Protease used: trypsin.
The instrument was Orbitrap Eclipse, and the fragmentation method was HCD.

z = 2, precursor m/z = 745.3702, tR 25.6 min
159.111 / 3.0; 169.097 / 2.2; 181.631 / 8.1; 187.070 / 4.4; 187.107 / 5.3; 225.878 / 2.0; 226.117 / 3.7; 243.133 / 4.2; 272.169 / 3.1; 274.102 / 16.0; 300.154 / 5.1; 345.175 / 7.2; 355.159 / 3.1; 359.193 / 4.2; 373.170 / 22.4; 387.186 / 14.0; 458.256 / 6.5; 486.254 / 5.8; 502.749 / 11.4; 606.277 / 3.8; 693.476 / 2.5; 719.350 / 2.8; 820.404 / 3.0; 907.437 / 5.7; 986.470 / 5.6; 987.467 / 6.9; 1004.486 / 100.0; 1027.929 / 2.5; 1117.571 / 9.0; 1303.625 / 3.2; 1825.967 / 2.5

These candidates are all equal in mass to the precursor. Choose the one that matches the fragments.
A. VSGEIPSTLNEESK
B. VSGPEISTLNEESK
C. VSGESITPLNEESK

A fits best. Matching b and y ions: 11 for A, 6 for B and 6 for C.

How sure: confident, 99%
Assigned peaks: 159.111 a2; 169.097 b2-H2O; 187.070 internal GE; 187.107 b2; 226.117 b3-H2O; 243.133 internal EI; 274.102 internal SGE; 300.154 internal GEI; 345.175 y3-H2O; 355.159 b4-H2O; 373.170 b4; 387.186 internal SGEI; 486.254 b5; 502.749 y9^2; 606.277 y5; 719.350 y6; 820.404 y7; 907.437 y8; 986.470 y9-H2O; 987.467 y9-NH3; 1004.486 y9; 1117.571 y10; 1303.625 y12